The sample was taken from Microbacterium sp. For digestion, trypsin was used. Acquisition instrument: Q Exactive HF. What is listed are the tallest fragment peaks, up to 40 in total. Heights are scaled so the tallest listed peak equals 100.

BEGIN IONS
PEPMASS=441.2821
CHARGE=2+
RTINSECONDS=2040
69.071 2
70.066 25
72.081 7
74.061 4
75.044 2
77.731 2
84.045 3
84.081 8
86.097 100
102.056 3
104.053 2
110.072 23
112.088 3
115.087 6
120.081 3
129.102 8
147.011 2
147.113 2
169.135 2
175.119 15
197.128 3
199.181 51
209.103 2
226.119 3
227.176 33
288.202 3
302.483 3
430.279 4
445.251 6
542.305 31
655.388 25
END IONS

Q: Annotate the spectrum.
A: 86.097: imm. L/I; 199.181: a(2); 227.176: b(2); 542.305: y(5); 70.066: imm. P; 655.388: y(6); 175.119: y(1); 445.251: y(4); 84.045: imm. Q-17; 226.119: internal PQ; 112.088: imm. R-17

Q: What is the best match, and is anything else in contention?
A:
1) IILPQAAR	0.95

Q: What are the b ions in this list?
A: b2.

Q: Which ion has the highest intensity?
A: m/z 86.097 represents imm. L/I, namely the immonium ion of leucine or isoleucine.

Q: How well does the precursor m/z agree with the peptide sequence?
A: The theoretical value, m/z 441.2820, yields a relative error of +0.2 ppm.